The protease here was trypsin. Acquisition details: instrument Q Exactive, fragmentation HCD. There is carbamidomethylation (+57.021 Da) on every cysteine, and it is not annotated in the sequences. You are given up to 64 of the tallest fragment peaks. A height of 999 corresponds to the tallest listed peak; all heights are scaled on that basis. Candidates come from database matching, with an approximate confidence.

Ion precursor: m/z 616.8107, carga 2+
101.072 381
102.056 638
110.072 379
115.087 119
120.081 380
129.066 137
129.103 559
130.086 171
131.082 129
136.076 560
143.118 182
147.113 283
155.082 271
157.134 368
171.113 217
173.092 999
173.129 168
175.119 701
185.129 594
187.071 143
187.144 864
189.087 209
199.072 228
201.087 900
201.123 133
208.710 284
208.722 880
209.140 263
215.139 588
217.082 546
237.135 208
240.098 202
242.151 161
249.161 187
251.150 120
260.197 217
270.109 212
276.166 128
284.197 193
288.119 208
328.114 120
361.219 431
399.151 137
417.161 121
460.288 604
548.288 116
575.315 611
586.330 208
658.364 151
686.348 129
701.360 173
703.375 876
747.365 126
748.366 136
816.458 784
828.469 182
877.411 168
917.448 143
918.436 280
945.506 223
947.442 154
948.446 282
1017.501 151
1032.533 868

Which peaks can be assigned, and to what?
175.119 (y1), 361.219 (y3), 460.288 (y4), 575.315 (y5), 703.375 (y6), 816.458 (y7), 945.506 (y8), 1032.533 (y9), 201.087 (b2), 288.119 (b3), 417.161 (b4), 686.348 (y6-NH3), 270.109 (b3-H2O), 399.151 (b4-H2O), 173.092 (a2), 101.072 (immonium Q), 102.056 (immonium E)

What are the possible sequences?
AESELQDVSVR (0.99)

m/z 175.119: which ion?
At m/z 175.119: y1, corresponding to the last residue (R), charge 1+.

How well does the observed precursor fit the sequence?
The error is +1.9 ppm, given a calculated m/z of 616.8095.

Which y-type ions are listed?
y1, y3, y4, y5, y6, y7, y8 and y9.

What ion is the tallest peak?
m/z 173.092 is assigned as a2, that is, the first 2 residues (AE), charge 1+, minus CO.